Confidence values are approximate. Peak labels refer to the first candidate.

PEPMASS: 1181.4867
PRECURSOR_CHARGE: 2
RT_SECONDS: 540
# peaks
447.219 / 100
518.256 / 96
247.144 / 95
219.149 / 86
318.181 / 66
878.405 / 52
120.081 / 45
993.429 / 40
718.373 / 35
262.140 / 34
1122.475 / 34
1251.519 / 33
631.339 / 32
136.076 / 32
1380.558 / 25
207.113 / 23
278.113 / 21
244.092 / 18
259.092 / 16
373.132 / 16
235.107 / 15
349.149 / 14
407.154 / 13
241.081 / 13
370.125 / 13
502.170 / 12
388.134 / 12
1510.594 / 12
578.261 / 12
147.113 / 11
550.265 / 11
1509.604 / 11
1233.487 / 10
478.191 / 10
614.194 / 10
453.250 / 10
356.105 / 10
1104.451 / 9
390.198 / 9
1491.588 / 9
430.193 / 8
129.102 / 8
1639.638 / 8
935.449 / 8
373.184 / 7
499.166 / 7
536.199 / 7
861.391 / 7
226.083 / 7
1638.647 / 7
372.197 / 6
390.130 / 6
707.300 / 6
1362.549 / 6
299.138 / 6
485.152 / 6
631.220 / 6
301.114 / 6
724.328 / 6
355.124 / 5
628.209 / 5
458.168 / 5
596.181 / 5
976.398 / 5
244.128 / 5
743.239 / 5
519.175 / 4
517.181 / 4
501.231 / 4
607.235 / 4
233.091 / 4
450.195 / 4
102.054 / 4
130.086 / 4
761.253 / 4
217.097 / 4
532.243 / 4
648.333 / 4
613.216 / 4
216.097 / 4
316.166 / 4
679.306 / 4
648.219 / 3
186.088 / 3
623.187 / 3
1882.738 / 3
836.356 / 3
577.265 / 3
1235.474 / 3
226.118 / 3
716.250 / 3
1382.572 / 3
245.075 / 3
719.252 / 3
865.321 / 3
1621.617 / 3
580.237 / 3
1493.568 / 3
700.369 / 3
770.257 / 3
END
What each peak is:
- 102.054: imm(E)
- 120.081: imm(F)
- 129.102: y1-H2O
- 130.086: y1-NH3
- 136.076: imm(Y)
- 147.113: y1
- 186.088: int(GQ)
- 207.113: int(AY-CO)
- 216.097: int(NE-CO)
- 219.149: a2
- 226.083: int(NE-H2O)
- 235.107: int(AY)
- 241.081: int(EE-H2O)
- 244.092: int(NE)
- 244.128: y2-H2O
- 245.075: int(ED)
- 247.144: b2
- 259.092: int(EE)
- 262.140: y2
- 278.113: int(YN)
- 301.114: int(GQD)
- 318.181: b3
- 349.149: int(AYN)
- 355.124: int(NEE-H2O)
- 370.125: int(EEE-H2O)
- 373.132: int(NEE)
- 388.134: int(EEE)
- 390.198: y3
- 407.154: int(YNE)
- 430.193: y4-NH3
- 447.219: y4
- 478.191: int(AYNE)
- 501.231: y5-NH3
- 517.181: int(EEEE)
- 518.256: y5
- 536.199: int(YNEE)
- 578.261: b5-NH3
- 631.339: y6
- 707.300: b6-NH3
- 718.373: y7
- 724.328: b6
- 878.405: y8
- 976.398: y9-NH3
- 993.429: y9
- 1122.475: y10
- 1251.519: y11
- 1362.549: y12-H2O
- 1380.558: y12
- 1491.588: y13-H2O
- 1509.604: y13
- 1621.617: y14-NH3
- 1638.647: y14
- 1639.638: y14+i
Best match: FVAYNEEEEEEDC[+57.0215]SLAGQDK
Certainty: very high, 99%
Modifications: carbamidomethylation on C13 | Theoretical neutral mass: 2360.9591 Da | Mass error: -0.1 ppm | Bond coverage: 16 of 19 | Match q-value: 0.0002

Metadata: Sample details: material: cells. The protease here was trypsin. Instrument: Orbitrap Fusion Lumos.